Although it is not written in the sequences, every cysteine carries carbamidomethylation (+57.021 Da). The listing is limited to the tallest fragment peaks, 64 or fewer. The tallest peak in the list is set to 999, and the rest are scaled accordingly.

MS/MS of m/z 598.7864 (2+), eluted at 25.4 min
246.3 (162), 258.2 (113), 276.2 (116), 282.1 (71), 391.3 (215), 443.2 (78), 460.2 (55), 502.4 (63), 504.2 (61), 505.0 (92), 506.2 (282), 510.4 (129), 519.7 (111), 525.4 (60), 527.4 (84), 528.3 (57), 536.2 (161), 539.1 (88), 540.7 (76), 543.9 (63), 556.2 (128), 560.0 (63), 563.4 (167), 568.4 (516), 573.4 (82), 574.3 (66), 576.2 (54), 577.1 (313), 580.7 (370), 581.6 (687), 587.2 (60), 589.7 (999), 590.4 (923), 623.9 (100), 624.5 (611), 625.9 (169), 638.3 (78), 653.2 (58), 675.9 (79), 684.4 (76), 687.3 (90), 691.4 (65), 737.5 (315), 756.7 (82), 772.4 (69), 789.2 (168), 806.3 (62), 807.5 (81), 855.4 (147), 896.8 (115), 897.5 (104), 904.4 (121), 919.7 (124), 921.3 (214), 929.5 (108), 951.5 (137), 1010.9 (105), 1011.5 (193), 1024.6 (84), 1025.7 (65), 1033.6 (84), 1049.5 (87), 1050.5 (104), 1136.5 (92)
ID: ANNCINLDEK[Label:13C(6)] - 0.99
Calculated mass: 1195.5599 Da | Precursor mass error: -1.4 ppm | Share of listed intensity explained: 31% | Bonds covered: 6 of 9 | Source protein: Inositol-3-phosphate synthase (INO1, P11986) | Protein's organism: Saccharomyces cerevisiae | Measured neutral mass: 1195.558 Da | Order not fixed by the main ion series: L7-K10
Peaks accounted for: b4-17 (443.2), b4 (460.2), y8^2 (506.2), y4 (510.4), b5-17 (556.2), y9^2 (563.4), b5 (573.4), parent-18^2 (589.7), y5 (624.5), b6 (687.3), y6 (737.5), a7 (772.4), y7 (897.5), y8 (1011.5)

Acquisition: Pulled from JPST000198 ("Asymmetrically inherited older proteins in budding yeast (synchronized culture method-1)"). Sample source (organism): Saccharomyces cerevisiae. Conditions of this sample: material: mother cells; treatment: alpha-factor synchronization; time: one cell cycle after G1 release; fraction: fraction 4. Enzymatic digestion was performed using trypsin. Instrument for these spectra: LTQ Orbitrap. Expect fragment mass errors of up to 0.5 m/z.